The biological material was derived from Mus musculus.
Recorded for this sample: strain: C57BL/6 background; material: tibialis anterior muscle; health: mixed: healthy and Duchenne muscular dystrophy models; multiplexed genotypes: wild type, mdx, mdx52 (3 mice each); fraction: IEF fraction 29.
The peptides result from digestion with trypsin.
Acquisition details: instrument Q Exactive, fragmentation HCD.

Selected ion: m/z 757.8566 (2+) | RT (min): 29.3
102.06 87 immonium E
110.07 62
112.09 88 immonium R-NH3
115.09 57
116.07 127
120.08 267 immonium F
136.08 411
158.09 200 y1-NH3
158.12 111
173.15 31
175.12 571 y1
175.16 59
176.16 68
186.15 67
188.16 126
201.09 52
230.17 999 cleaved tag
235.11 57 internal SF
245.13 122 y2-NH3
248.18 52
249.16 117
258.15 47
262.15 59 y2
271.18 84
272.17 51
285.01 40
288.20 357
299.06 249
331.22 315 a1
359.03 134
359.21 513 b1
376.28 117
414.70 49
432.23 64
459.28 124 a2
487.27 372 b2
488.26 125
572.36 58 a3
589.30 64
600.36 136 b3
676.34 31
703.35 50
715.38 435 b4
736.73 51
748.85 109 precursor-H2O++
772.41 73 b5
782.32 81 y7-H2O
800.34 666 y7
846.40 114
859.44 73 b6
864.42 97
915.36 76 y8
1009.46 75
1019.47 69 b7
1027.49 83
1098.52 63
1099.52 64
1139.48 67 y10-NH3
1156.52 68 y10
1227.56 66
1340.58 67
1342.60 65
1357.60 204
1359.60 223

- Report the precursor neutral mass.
  1513.699 Da = 2 × (m/z − 1.00728).

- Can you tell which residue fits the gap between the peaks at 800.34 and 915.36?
  A gap of 115.02 fits aspartate (D), residue mass 115.03.

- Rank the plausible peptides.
  (tmt)-EQLDGSC(cam)SFSR, probability 90%

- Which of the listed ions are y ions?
  y1, y2, y7, y8 and y10.

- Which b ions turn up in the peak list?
  b1, b2, b3, b4, b5, b6 and b7.